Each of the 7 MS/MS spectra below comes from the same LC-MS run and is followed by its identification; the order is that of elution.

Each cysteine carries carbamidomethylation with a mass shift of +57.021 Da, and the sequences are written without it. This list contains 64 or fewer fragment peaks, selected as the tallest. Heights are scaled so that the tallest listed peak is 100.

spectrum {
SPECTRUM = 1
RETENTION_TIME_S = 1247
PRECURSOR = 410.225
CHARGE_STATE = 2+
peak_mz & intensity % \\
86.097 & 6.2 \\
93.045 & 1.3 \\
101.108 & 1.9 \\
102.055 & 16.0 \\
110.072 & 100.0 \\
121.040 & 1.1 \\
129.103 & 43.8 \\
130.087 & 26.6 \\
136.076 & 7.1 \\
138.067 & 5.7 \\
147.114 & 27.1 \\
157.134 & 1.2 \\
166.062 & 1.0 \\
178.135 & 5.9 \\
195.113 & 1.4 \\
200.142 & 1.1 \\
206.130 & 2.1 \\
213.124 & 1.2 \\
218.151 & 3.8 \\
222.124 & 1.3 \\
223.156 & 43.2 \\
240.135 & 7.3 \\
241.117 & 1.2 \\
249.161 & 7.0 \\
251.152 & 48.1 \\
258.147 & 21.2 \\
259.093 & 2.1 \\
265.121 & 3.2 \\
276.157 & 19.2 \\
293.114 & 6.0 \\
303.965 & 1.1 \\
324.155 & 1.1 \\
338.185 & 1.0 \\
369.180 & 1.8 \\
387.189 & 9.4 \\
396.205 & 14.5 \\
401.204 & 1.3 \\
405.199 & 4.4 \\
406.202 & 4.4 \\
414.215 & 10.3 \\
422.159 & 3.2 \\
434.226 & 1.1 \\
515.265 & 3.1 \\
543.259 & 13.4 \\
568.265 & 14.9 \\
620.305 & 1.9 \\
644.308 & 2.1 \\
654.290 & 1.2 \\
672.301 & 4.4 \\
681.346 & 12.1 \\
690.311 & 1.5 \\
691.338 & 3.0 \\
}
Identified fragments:
mz,ion
129.103,y1-H2O+
147.114,y1+
130.087,y1-NH3+
218.151,y2+
691.338,y6+
620.305,y5+
101.108,a1+
200.142,b2+
434.226,y4+
Matches:
1) KAWTDAK (90%)
Formula: C37H58N10O11 | Theoretical neutral mass: 818.4287 Da | Cleavages seen: 5 of 6 | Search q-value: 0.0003

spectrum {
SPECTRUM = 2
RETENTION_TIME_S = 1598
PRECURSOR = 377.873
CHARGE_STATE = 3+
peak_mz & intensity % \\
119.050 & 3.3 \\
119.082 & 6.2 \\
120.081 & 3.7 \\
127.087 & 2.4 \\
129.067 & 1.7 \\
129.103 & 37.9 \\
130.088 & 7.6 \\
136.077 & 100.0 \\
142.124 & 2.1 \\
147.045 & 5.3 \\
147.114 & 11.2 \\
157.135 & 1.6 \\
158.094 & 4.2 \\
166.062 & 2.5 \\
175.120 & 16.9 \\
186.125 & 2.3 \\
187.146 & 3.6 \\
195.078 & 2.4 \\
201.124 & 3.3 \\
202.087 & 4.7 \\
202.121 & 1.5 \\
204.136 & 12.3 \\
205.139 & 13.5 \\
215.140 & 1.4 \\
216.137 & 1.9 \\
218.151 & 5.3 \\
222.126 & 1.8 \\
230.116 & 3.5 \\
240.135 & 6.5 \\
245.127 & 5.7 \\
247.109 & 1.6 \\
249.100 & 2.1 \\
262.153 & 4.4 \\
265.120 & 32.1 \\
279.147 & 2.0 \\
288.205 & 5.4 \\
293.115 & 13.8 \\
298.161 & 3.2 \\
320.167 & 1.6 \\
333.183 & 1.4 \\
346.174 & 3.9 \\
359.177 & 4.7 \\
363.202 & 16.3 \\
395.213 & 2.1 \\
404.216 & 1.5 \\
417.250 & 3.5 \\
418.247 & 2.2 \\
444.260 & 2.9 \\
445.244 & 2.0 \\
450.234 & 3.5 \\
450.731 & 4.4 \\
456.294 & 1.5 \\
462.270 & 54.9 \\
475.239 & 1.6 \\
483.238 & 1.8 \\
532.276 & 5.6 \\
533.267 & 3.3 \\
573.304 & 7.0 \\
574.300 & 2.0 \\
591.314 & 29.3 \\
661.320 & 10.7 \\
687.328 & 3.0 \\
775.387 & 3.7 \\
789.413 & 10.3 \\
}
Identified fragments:
mz,ion
175.120,y1+
661.320,y5+
789.413,y6+
532.276,y4+
288.205,y2+
450.731,y7-NH3++
158.094,y1-NH3+
187.146,a2+
450.234,y7-H2O++
417.250,y3+
395.213,y6++
215.140,b2+
Matches:
1) LTQKEDELR (90%)
Formula: C47H82N14O18 | Theoretical neutral mass: 1130.5932 Da | Cleavages seen: 7 of 8 | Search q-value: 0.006

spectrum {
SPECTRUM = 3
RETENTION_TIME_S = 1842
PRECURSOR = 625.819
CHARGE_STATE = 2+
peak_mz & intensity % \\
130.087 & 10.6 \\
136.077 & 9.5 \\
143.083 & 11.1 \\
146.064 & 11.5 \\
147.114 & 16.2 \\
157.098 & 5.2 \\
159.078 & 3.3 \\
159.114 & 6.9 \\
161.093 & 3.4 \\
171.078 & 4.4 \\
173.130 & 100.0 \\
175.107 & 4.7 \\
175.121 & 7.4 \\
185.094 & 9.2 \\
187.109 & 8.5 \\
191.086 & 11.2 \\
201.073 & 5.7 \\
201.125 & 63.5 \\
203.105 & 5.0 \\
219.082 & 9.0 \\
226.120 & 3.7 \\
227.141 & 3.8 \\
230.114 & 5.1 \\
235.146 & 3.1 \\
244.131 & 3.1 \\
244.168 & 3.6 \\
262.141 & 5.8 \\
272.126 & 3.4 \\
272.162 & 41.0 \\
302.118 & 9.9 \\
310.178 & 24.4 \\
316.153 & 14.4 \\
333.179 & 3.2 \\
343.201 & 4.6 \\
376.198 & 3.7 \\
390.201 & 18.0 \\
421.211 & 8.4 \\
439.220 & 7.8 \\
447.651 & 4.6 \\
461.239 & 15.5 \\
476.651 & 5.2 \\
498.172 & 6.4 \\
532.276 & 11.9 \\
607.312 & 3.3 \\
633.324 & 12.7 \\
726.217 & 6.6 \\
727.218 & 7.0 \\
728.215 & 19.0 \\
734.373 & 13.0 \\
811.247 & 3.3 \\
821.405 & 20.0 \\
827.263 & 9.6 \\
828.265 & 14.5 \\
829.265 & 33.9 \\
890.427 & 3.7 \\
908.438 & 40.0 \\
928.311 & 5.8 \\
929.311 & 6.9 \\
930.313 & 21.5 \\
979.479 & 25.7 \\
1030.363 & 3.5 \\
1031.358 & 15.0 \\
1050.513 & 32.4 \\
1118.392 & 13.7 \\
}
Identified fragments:
mz,ion
173.130,a2+
201.125,b2+
272.162,b3+
908.438,y10+
1050.513,y12+
979.479,y11+
821.405,y9+
390.201,y4+
147.114,y1+
461.239,y5+
316.153,y3-NH3+
734.373,y8+
633.324,y7+
532.276,y6+
143.083,int(AA)
130.087,y1-NH3+
185.094,int(TT-H2O)
262.141,y2+
230.114,int(AAS)
203.105,int(TT)
175.107,int(TT-CO)
343.201,b4+
890.427,y10-H2O+
244.168,a3+
159.078,int(AS)
333.179,y3+
244.131,y2-H2O+
Matches:
1) SLAASSTTAAGADK (99%)
Formula: C50H87N15O22 | Theoretical neutral mass: 1249.6150 Da | Cleavages seen: 12 of 13 | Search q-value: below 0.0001

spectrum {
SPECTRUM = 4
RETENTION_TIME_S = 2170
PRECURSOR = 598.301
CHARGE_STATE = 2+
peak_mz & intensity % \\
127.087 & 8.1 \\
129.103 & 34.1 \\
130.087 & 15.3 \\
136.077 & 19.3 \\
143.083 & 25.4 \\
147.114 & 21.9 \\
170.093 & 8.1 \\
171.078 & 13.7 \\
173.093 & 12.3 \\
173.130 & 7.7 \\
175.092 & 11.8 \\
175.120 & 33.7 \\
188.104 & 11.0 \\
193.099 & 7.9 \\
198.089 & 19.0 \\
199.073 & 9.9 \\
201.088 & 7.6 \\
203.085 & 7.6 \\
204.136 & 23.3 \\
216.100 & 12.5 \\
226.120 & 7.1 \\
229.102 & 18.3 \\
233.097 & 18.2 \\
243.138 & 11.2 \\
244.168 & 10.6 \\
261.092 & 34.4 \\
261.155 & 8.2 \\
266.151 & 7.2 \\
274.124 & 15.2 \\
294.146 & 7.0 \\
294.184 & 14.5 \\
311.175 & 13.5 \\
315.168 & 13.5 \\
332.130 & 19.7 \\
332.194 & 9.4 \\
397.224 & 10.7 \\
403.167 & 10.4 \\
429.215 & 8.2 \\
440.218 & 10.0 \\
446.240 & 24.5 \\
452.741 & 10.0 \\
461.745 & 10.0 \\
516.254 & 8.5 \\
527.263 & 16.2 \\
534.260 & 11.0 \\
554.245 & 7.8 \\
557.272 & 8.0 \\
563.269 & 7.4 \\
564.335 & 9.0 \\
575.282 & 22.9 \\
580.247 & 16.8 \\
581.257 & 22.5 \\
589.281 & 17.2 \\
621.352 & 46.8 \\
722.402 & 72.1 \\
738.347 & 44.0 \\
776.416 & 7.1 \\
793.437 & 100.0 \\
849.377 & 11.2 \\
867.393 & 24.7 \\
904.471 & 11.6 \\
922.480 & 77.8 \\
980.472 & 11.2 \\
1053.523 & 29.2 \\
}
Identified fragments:
mz,ion
793.437,y7+
922.480,y8+
722.402,y6+
621.352,y5+
261.092,int(ME)
175.120,y1+
1053.523,y9+
143.083,b2+
332.130,int(AME)
233.097,int(ME-CO)
527.263,y9++
274.124,b3+
173.093,int(AT)
175.092,int(AM-CO)
904.471,y8-H2O+
397.224,y7++
403.167,b4+
461.745,y8++
452.741,y8-H2O++
564.335,y4+
203.085,int(AM)
201.088,int(EA)
776.416,y7-NH3+
Matches:
1) AAMEATGFNKR (99%)
Formula: C50H82N16O16S | Theoretical neutral mass: 1194.5815 Da | Cleavages seen: 7 of 10 | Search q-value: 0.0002
Probably co-isolated: QSLEYENQGK (2+), giving y1+ 147.114, y2+ 204.136, b2+ 216.100, y3+ 332.194, y4+ 446.240, y5+ 575.282, y6+ 738.347, y7+ 867.393, y8+ 980.472

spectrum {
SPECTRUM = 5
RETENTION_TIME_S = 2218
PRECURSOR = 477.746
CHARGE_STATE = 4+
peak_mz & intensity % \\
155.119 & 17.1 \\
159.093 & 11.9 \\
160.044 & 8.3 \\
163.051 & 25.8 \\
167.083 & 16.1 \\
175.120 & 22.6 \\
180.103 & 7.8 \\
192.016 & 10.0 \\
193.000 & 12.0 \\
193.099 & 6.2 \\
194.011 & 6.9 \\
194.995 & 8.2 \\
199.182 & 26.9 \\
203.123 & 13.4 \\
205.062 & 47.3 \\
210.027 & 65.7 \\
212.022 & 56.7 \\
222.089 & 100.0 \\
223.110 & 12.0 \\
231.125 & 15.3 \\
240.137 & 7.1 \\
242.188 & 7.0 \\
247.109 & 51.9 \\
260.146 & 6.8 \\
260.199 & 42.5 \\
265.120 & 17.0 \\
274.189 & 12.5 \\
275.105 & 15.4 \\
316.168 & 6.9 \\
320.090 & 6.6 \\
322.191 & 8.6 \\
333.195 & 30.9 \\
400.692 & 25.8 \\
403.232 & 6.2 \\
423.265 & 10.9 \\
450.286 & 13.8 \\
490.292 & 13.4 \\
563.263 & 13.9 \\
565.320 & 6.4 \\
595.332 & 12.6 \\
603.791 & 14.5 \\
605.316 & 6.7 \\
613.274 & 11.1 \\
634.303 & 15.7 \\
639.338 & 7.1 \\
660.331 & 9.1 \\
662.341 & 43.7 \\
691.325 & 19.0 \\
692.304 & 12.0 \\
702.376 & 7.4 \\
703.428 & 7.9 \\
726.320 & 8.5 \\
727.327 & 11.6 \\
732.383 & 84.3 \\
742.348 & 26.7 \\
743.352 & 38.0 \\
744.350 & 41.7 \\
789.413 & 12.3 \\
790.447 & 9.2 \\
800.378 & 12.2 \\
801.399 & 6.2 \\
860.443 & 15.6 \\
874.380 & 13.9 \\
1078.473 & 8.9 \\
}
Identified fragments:
mz,ion
860.443,y7+
603.791,b11++
450.286,y3+
203.123,a2+
789.413,y6+
702.376,y5+
565.320,y4+
Matches:
1) VMKQYGQNVASHDFRK (90%)
Formula: C83H130N26O24S | Theoretical neutral mass: 1906.9472 Da | Cleavages seen: 5 of 15 | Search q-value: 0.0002

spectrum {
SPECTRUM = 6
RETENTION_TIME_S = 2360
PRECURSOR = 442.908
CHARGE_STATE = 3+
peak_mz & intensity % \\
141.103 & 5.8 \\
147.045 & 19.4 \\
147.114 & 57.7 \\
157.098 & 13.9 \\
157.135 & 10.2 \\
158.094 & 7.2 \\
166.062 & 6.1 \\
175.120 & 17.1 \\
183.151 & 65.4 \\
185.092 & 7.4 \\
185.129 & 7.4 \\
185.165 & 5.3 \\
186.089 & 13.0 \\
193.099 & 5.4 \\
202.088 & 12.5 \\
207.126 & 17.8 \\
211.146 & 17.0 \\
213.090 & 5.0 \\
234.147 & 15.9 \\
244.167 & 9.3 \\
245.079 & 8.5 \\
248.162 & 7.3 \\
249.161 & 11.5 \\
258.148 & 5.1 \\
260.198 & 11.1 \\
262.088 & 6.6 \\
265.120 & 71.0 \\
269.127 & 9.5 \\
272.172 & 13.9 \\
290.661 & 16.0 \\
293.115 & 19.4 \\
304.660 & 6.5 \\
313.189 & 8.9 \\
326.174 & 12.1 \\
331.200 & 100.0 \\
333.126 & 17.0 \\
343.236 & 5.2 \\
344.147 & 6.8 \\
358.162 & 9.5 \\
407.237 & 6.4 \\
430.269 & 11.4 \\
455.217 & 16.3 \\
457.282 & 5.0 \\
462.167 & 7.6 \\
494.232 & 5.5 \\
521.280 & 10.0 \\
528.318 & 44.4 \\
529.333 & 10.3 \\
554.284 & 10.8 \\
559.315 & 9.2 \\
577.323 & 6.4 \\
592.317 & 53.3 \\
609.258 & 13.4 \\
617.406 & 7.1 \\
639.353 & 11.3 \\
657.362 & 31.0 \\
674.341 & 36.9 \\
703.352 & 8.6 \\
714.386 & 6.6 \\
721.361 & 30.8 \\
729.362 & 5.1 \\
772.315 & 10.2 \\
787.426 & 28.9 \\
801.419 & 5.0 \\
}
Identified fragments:
mz,ion
147.114,y1+
157.098,b2+
559.315,y5-H2O+
714.386,y6+
577.323,y5+
258.148,y2-H2O+
801.419,y7+
Matches:
1) GVLANASHSTIEK (90%)
Formula: C56H95N17O20 | Theoretical neutral mass: 1325.6939 Da | Cleavages seen: 5 of 12 | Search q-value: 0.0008

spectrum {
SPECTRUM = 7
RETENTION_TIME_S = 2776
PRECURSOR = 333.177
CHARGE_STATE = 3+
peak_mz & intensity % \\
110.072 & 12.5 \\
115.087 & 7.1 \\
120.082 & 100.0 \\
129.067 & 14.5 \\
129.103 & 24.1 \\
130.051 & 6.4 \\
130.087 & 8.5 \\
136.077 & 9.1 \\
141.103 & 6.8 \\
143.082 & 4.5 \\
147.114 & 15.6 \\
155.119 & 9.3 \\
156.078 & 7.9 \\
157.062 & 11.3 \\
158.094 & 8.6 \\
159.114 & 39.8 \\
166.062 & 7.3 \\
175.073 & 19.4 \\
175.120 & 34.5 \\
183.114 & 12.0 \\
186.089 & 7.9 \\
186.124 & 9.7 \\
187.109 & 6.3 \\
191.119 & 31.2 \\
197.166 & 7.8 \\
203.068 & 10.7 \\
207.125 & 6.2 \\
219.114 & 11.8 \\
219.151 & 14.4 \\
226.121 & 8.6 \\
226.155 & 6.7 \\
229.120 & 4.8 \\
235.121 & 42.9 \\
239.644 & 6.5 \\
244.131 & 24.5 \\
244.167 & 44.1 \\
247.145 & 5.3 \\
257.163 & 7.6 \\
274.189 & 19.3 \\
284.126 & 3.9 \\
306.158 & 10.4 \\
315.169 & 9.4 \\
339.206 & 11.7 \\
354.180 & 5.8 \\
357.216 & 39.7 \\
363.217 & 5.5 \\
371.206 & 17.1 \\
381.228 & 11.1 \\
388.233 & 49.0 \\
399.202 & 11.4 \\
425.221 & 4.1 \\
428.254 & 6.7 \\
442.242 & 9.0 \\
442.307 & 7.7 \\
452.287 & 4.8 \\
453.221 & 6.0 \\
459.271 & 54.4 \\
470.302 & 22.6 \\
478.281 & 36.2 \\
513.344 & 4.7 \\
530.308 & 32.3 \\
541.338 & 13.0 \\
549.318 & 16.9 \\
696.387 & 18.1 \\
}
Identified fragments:
mz,ion
120.082,immonium F
244.167,y2+
478.281,y4+
191.119,y3++
129.103,y1-H2O+
175.073,a2+
696.387,y6+
549.318,y5+
147.114,y1+
110.072,immonium H
381.228,y3+
203.068,b2+
306.158,int(APH)
130.087,y1-NH3+
226.155,y2-H2O+
239.644,y4++
363.217,y3-H2O+
284.126,b3-H2O+
Matches:
1) DSVFAPHPK (99%)
Formula: C46H68N12O13 | Theoretical neutral mass: 996.5029 Da | Cleavages seen: 7 of 8 | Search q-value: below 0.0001
Probably co-isolated: KDLLAANVR (3+), giving y1+ 175.120, b2+ 244.131, y2+ 274.189, b3+ 357.216, y3+ 388.233, y4+ 459.271, b4+ 470.302, y5+ 530.308, b5+ 541.338

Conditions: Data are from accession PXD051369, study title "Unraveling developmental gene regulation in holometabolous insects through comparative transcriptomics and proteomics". The sample was obtained from Bombyx mori. The sample: material: whole animal; time: egg, freshly laid (white); stage: egg. The proteins underwent trypsin digestion. MS instrument: Orbitrap Exploris 480 | fragmentation: HCD.